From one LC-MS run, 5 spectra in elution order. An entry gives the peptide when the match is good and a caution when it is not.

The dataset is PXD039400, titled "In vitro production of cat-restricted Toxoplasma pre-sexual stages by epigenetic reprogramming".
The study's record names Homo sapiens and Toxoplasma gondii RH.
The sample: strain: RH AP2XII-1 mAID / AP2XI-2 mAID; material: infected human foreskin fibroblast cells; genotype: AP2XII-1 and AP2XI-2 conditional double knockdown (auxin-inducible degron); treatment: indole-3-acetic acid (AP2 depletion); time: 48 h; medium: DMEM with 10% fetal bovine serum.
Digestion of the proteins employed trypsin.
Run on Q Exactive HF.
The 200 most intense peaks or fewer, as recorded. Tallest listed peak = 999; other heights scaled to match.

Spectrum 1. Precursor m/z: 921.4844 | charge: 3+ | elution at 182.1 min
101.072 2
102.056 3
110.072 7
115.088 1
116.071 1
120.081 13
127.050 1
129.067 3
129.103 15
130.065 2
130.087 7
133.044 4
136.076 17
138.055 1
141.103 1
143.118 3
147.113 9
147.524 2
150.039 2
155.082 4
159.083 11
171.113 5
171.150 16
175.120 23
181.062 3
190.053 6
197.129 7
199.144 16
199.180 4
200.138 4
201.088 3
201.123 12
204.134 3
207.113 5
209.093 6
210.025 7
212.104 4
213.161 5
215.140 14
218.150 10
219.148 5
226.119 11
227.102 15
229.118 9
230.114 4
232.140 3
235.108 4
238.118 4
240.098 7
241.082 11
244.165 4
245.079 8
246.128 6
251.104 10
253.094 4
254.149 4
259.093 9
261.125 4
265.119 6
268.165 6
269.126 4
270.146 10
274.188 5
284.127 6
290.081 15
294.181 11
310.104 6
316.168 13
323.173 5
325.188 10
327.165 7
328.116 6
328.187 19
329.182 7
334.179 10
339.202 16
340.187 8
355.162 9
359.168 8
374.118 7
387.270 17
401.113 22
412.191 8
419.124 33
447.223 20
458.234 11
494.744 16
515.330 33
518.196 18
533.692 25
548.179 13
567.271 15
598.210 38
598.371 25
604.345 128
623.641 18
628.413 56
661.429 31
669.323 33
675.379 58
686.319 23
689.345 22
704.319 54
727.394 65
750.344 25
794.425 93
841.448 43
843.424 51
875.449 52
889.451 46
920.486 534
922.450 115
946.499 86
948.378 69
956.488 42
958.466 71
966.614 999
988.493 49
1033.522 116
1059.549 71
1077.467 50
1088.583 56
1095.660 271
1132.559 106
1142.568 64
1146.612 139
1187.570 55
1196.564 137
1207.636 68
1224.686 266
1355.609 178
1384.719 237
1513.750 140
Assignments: 147.113 -> y1+ +K; 254.149 -> y5++; 604.345 -> y6+ +P; 675.379 -> y7+ +A; 875.449 -> y9+ +AE; 946.499 -> y10+ +A; 1033.522 -> y11+ +S; 1146.612 -> y12+ +I; 598.371 -> b6+; 727.394 -> b7+ +E; 841.448 -> b9+ +GG; 988.493 -> b10+ +M[Oxidation]; 494.744 -> b10++; 129.103 -> y1-H2O+; 130.087 -> y1-NH3+; 102.056 -> Imm-E; 120.081 -> Imm-F
Top candidate: RVSAALEGGM[Oxidation]VGVNTGVISAAEAPFGGVK with an M+2 precursor, probability 50%; alternatively RVSAALEGGM[Oxidation]VGVN[Deamidated]TGVISAAEAPFGGVK with an M+1 precursor, probability 40%

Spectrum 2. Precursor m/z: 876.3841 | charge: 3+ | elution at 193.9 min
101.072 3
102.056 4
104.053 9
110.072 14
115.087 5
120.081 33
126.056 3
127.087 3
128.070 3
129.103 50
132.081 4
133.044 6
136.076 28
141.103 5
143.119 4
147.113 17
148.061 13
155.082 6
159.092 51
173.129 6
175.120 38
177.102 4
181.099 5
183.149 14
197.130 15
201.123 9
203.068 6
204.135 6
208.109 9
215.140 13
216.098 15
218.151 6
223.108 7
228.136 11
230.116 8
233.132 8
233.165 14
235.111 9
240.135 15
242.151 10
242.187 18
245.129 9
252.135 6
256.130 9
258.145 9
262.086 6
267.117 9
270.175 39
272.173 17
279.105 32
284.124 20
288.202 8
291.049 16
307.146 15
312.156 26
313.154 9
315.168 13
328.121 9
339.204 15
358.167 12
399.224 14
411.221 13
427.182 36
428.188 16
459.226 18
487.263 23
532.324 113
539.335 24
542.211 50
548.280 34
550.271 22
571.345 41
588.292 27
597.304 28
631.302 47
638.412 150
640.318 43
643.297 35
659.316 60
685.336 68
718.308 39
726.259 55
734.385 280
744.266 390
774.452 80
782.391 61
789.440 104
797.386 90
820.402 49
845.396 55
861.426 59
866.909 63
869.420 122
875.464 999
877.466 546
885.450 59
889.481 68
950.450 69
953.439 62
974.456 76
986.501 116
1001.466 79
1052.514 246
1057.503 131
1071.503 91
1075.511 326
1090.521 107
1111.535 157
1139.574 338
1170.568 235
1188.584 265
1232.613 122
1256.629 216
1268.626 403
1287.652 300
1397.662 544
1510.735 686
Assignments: 148.061 -> y1+ +E; 279.105 -> y2+ +M; 459.226 -> b4+; 845.396 -> b7+ +EEK; 974.456 -> b8+ +E; 1075.511 -> b9+ +T; 1188.584 -> b10+ +L; 1287.652 -> b11+ +V; 1057.503 -> b9-H2O+; 1170.568 -> b10-H2O+; 102.056 -> Imm-E; 104.053 -> Imm-M; 159.092 -> Imm-W
Top candidate: VVMEEEKETLVPVDDDSDMWME with an M+1 precursor, probability 90%
Mods: none
Elemental formula: C111H172N24O43S3
Cleavages seen: 8 of 21
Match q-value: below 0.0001
Species: Toxoplasma gondii
Order taken from the database: V1-E4, E5-K7, P12-W20

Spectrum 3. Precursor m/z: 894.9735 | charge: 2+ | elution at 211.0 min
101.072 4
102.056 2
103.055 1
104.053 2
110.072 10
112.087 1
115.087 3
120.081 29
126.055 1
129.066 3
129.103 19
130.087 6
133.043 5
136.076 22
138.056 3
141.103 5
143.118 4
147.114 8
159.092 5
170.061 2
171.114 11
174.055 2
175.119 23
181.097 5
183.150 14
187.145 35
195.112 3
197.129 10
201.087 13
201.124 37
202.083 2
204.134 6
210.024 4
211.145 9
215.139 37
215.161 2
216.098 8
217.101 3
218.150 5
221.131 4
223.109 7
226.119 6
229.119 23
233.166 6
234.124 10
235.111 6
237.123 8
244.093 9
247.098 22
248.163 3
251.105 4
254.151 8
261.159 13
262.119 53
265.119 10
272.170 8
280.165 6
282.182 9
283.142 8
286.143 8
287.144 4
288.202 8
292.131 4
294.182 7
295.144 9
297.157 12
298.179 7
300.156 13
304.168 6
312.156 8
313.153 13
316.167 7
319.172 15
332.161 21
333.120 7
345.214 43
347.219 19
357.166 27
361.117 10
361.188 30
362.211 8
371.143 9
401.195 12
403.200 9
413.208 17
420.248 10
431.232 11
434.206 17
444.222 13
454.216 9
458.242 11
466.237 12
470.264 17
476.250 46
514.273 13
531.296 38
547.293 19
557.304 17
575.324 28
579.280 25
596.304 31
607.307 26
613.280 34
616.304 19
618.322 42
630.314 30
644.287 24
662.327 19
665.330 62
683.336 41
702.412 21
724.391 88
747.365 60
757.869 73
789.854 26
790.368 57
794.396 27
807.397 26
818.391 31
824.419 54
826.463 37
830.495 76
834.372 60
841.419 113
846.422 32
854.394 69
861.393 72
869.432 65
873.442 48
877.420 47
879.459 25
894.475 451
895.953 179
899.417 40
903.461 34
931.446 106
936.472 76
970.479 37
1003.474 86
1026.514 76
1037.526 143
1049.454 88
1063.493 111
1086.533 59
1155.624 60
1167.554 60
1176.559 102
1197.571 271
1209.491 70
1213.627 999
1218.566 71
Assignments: 147.114 -> y1+ +K; 248.163 -> y2+ +T; 345.214 -> y3+ +P; 531.296 -> y4+ +W; 618.322 -> y5+ +S; 747.365 -> y6+ +E; 818.391 -> y7+ +A; 1003.474 -> y9+ +AN; 1213.627 -> y11+ +PL; 607.307 -> y11++; 215.139 -> b2+ +TI; 362.211 -> b3+ +F; 476.250 -> b4+ +N; 575.324 -> b5+ +V; 129.103 -> y1-H2O+; 130.087 -> y1-NH3+; 514.273 -> y4-NH3+; 197.129 -> b2-H2O+; 458.242 -> b4-H2O+; 557.304 -> b5-H2O+; 187.145 -> a2+; 894.475 -> parent++; 282.182 -> int. PLA; 361.188 -> int. FNV; 596.304 -> int. PLANAE; 102.056 -> Imm-E; 120.081 -> Imm-F; 159.092 -> Imm-W
Top candidate: TIFNVPLANAESWPTK with an M+1 precursor, probability 99%
Mods: none
Elemental formula: C83H126N20O24
Cleavages seen: 12 of 15
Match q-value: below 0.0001
Species: Toxoplasma gondii
Order taken from the database: T1-I2, P6-L7, A8-N9

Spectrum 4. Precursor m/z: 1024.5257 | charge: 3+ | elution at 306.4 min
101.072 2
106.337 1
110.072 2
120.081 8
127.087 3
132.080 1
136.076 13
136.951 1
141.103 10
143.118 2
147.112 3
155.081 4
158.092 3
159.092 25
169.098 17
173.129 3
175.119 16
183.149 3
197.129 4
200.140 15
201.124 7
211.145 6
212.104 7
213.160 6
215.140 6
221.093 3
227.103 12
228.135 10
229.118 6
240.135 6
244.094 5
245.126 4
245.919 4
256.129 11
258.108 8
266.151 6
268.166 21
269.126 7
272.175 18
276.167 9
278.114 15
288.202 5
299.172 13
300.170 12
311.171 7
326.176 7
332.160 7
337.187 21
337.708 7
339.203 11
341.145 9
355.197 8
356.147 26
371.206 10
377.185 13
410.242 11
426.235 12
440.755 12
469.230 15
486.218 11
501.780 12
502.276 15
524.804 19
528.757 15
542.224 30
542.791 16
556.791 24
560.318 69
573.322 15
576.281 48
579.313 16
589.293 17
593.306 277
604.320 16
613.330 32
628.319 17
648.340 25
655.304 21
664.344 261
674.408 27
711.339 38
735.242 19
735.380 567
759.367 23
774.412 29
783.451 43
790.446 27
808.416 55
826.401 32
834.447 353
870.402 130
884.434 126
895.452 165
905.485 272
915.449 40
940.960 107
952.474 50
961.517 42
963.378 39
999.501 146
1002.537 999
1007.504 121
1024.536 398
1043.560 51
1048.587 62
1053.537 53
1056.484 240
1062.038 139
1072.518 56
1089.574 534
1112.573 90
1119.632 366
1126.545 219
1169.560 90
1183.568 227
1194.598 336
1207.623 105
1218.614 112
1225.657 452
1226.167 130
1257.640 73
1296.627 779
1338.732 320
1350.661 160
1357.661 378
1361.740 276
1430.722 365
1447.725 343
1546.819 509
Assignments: nothing assigned
Top candidate: no confident match

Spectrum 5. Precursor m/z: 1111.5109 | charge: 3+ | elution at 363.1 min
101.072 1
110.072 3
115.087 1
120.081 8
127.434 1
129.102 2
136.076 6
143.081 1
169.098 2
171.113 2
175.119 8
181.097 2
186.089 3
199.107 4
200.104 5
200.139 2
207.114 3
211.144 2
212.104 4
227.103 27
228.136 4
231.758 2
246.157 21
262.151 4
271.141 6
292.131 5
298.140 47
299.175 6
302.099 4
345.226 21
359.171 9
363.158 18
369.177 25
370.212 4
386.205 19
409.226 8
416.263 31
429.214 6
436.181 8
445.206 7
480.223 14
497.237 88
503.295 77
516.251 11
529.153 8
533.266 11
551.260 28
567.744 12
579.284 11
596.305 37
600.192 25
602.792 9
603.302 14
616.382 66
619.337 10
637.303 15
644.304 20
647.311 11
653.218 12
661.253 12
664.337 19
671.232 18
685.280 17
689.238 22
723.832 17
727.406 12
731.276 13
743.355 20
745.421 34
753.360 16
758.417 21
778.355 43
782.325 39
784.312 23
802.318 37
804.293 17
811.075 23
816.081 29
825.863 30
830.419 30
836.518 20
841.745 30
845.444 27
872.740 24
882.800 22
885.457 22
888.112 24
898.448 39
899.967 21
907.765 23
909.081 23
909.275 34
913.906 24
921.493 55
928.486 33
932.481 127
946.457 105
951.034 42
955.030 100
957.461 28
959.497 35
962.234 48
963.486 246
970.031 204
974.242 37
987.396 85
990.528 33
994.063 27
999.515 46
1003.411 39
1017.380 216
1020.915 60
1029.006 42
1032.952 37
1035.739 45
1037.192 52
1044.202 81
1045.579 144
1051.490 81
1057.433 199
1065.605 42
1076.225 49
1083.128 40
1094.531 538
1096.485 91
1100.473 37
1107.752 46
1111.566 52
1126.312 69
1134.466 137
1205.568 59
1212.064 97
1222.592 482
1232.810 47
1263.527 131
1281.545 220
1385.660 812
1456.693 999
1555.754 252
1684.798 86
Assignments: 175.119 -> y1+ +R; 246.157 -> y2+ +A; 345.226 -> y3+ +V; 416.263 -> y4+ +A; 503.295 -> y5+ +S; 616.382 -> y6+ +L; 745.421 -> y7+ +E; 963.486 -> y8+ +W[Dioxidation]; 1094.531 -> y9+ +M; 1222.592 -> y10+ +Q; 1385.660 -> y11+ +Y; 1456.693 -> y12+ +A; 1555.754 -> y13+ +V; 731.276 -> b8+; 802.318 -> b9+ +A; 987.396 -> b11+ +GQ; 1134.466 -> b12+ +F; 1281.545 -> b13+ +F; 727.406 -> y7-H2O+; 946.457 -> y8-NH3+; 1205.568 -> y10-NH3+; 602.792 -> y10-H2O++; 784.312 -> b9-H2O+; 1263.527 -> b13-H2O+; 115.087 -> int. AA-CO; 143.081 -> int. AA; 171.113 -> int. VA; 186.089 -> int. GQ; 199.107 -> int. PE-CO; 200.104 -> int. AQ; 200.139 -> int. QV-CO; 227.103 -> int. PE; 228.136 -> int. QV; 271.141 -> int. AAQ; 292.131 -> int. YQ; 298.140 -> int. PEA; 299.175 -> int. AQV; 302.099 -> int. DDA; 369.177 -> int. PEAA; 370.212 -> int. AAQV; 445.206 -> int. FPEA; 480.223 -> int. GQFF; 497.237 -> int. PEAAQ; 596.305 -> int. PEAAQV; 101.072 -> Imm-Q; 120.081 -> Imm-F; 136.076 -> Imm-Y
Top candidate: LSGGDDDAAGQFFPEAAQVAYQMW[Dioxidation]ELSAVAR, probability 90%
Mods: dioxidation on W24
Elemental formula: C146H214N38O50S
Cleavages seen: 18 of 30
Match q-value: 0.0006
Species: Homo sapiens
Order taken from the database: L1-A8, G10-Q11, P14-Q18